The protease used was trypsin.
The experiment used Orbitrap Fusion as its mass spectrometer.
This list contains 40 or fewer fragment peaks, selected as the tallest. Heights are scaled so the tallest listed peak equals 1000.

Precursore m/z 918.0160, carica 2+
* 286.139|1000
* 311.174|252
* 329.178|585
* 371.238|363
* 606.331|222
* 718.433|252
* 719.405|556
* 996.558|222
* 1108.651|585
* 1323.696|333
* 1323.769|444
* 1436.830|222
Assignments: 286.139 b3; 1108.651 y9; 719.405 y6; 1436.830 y12
What it could be:
1. LGDILSQLYIVSC[Propionamide]VLK (35%)
Neutral mass: 1834.017 Da